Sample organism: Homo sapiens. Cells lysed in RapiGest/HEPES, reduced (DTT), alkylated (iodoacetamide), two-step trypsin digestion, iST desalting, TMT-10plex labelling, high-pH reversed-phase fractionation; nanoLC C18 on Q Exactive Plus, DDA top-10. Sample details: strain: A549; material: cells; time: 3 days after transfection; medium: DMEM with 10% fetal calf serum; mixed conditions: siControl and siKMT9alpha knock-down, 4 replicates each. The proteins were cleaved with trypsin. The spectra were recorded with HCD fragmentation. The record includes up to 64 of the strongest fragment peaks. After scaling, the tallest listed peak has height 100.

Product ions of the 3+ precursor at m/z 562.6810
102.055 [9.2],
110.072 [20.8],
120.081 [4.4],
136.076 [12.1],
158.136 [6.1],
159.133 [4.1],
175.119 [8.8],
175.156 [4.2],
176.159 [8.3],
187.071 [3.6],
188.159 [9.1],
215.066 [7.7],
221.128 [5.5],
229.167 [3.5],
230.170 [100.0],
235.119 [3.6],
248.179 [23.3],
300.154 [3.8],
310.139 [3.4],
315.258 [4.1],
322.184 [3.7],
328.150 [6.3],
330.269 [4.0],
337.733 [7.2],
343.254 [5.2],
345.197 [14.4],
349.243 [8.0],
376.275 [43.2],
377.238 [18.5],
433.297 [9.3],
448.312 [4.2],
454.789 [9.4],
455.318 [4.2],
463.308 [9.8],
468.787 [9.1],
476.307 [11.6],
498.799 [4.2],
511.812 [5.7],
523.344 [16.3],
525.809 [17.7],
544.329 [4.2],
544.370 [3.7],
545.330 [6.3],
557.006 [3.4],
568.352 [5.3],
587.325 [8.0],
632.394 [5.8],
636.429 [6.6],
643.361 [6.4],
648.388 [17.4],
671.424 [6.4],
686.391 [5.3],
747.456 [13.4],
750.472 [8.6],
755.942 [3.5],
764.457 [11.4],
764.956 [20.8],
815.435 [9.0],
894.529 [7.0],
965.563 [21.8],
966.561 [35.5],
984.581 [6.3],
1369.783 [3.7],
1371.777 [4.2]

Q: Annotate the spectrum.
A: 376.275 (y1), 523.344 (y2), 636.429 (y3), 750.472 (y4), 984.581 (y6), 671.424 (y7^2), 345.197 (b1), 468.787 (b4^2), 525.809 (b5^2), 557.006 (prec-NH3^3), 110.072 (Imm-H), 120.081 (Imm-F), 230.170 (intact tag)

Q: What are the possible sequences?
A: (+229.16)-DK(+229.16)PHNIFK(+229.16), very high

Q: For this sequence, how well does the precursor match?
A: Expected m/z 562.6817; deviation -1.3 ppm.